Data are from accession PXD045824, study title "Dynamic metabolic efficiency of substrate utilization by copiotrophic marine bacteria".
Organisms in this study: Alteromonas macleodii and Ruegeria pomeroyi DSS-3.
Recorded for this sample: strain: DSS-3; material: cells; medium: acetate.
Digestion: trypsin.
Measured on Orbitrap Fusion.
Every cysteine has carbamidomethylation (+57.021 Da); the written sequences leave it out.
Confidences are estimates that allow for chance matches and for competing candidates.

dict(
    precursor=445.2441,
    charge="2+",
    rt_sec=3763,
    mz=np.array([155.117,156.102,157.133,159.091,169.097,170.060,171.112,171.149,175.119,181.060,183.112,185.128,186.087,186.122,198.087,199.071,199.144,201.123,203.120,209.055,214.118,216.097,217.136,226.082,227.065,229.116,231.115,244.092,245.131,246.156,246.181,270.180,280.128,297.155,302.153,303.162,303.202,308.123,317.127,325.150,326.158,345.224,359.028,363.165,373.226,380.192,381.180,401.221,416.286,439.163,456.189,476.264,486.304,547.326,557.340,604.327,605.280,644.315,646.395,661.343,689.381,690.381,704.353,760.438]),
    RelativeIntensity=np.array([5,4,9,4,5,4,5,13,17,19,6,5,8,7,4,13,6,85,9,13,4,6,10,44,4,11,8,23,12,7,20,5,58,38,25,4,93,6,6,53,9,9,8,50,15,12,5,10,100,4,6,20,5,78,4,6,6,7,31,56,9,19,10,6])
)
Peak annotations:
m/z 416.286: y4+
m/z 303.202: y3+
m/z 547.326: y5+
m/z 325.150: b3-H2O+
m/z 226.082: b2-H2O+
m/z 646.395: y6+
m/z 302.153: internal MLG
m/z 244.092: b2+
m/z 246.181: y2+
m/z 245.131: internal ML
m/z 217.136: internal ML-CO
m/z 401.221: internal VMLG
m/z 203.120: internal VM-CO
m/z 231.115: internal VM
m/z 186.122: internal NV-CO
m/z 456.189: b4-H2O+
m/z 760.438: y7+
m/z 216.097: a2+
m/z 270.180: internal LGV
m/z 171.112: internal LG
m/z 227.065: b2-NH3+
m/z 214.118: internal NV
Rank 1: ENVMLGVK (near certain, 99%)
Mods: none | Cleavages seen: 6 of 7 | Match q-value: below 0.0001 | Organism: Ruegeria pomeroyi